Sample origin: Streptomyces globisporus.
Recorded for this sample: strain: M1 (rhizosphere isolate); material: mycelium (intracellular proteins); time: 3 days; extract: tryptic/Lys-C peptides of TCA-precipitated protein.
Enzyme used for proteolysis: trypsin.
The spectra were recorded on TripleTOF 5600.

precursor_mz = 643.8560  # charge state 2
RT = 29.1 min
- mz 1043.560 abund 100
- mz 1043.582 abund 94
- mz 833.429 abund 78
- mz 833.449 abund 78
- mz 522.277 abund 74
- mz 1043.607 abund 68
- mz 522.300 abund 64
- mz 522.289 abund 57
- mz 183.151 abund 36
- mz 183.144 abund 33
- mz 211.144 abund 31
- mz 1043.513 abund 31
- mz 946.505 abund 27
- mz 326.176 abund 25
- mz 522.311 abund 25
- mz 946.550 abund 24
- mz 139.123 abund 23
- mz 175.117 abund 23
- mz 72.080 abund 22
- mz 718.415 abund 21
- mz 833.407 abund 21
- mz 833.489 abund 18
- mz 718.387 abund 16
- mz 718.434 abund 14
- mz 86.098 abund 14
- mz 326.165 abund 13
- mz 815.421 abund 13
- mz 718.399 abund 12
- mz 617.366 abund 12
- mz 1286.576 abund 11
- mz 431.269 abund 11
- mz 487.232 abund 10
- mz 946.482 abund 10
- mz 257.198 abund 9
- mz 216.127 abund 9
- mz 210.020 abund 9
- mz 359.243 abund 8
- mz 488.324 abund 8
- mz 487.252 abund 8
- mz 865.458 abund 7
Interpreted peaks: 175.117 = y1 +R, 488.324 = y4 +TLV, 617.366 = y5 +E, 718.415 = y6 +T, 833.429 = y7 +D, 946.505 = y8 +I, 1043.582 = y9 +P, 522.289 = y9^2+, 815.421 = y7-H2O, 72.080 = V immonium, 86.098 = L/I immonium
Peptide call: SGVPIDTETLVR, probability 0.90
Modifications: none
Theoretical neutral mass: 1285.6878 Da
Mass error: +7.5 ppm
Share of listed intensity explained: 32%
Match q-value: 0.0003
Species: Streptomyces globisporus
Observed mass: 1285.697 Da
Residues the ladder does not order: S1-V3, T9-V11